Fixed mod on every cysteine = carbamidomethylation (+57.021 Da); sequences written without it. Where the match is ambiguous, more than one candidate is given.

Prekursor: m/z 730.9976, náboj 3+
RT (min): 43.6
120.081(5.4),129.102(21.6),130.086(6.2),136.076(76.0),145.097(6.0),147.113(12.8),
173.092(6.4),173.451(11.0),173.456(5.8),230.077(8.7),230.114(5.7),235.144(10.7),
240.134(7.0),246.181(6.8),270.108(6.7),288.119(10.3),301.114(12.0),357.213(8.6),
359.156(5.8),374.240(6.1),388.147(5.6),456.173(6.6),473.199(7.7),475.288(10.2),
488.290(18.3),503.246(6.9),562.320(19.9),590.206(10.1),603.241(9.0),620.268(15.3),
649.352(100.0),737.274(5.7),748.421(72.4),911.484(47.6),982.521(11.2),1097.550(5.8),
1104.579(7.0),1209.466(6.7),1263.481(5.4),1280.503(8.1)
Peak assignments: 120.081 is imm F, 129.102 is y1-18, 130.086 is y1-17, 136.076 is imm Y, 145.097 is a2, 147.113 is y1, 173.092 is b2, 230.077 is internal ND, 230.114 is internal TQ, 246.181 is y2, 270.108 is b3-18, 288.119 is b3, 301.114 is internal DAN, 357.213 is y3-17, 359.156 is b4, 374.240 is y3, 388.147 is internal DSAN, 456.173 is b5-17, 473.199 is b5, 475.288 is y4, 562.320 is y5, 603.241 is b6-17, 620.268 is b6, 649.352 is y6, 748.421 is y7, 911.484 is y8, 982.521 is y9, 1097.550 is y10, 1209.466 is b12, 1263.481 is b13-17, 1280.503 is b13
Candidates:
- ATDANFSDSANDAYVSSTQVK - 0.99
Molecular formula: C91H139N25O38; Precursor mass error: -0.1 ppm; Matched intensity: 87%; Bonds covered: 15 of 20; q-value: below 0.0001; Source protein: Transcription termination factor Rho (rho, A0AA86AJW6); Residues whose order the peaks leave open: A1-T2, S7-N11

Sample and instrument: The study's record names Sulfurospirillum multivorans and Sulfurospirillum cavolei NBRC 109482. Sample conditions: material: cells; extract: crude extract, short SDS gel cleanup. Enzymatic digestion was performed using trypsin. The mass spectrometer used was Orbitrap Fusion, with HCD as the fragmentation method.